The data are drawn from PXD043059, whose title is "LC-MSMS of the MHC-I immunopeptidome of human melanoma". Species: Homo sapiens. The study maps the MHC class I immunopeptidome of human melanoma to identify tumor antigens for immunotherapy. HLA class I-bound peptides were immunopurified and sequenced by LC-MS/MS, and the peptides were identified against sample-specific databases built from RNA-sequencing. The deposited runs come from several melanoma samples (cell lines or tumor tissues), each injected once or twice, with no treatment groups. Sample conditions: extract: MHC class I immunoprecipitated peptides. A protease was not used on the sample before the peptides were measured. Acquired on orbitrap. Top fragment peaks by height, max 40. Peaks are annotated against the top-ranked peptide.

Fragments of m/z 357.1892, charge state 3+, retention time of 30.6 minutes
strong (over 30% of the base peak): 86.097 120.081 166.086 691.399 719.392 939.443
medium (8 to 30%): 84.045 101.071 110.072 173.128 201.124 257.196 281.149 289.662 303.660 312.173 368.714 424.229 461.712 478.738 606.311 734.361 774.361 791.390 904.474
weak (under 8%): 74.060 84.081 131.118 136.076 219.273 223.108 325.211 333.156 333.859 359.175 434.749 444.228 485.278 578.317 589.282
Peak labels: 166.086 is y1, 223.108 is y2, 478.738 is y8++, 485.278 is b4, 719.392 is b6, 424.229 is b7++, 904.474 is b8, 333.156 is y3-H2O, 939.443 is y8-NH3, 444.228 is b8-NH3++, 691.399 is a6, 84.045 is imm Q-NH3, 86.097 is imm L/I, 101.071 is imm Q, 110.072 is imm H, 120.081 is imm F
Sequences that fit:
1) LQRSPHQGF (99%)
Modified residues: none; Matched intensity: 68%; Bonds covered: 5 of 8; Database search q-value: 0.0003; Stretches of unproven order: Q2-S4, P5-H6